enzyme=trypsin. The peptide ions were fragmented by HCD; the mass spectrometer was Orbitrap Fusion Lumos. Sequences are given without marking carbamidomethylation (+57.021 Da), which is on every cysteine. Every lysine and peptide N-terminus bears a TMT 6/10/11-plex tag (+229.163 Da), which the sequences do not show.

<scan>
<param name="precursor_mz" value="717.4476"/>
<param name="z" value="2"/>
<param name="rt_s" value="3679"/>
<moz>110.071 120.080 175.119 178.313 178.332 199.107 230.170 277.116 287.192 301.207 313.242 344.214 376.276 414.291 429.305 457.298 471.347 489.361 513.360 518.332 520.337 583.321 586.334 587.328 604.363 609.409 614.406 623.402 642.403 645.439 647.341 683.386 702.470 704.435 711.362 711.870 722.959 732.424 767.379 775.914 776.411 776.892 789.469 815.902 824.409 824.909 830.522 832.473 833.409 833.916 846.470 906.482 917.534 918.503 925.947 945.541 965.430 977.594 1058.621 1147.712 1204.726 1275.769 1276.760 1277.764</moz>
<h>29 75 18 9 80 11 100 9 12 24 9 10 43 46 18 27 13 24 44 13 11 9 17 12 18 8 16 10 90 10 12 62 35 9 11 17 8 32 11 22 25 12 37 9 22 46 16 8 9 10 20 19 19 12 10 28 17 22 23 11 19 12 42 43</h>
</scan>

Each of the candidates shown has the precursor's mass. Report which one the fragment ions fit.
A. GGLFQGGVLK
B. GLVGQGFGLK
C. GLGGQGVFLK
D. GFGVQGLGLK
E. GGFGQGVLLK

A - GGLFQGGVLK. Per candidate, the matched b and y ions number 14 for A, 6 for B, 8 for C, 6 for D and 7 for E.

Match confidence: secure, 99%
Peak labels: 120.08 imm(F); 230.17 tag ion; 287.19 b1; 344.21 b2; 376.28 y1; 429.31 a3; 457.30 b3; 471.35 y2-H2O; 489.36 y2; 604.36 b4; 702.47 y5; 704.44 a5; 732.42 b5; 830.52 y6; 846.47 b7; 945.54 b8; 977.59 y7; 1058.62 b9; 1147.71 y9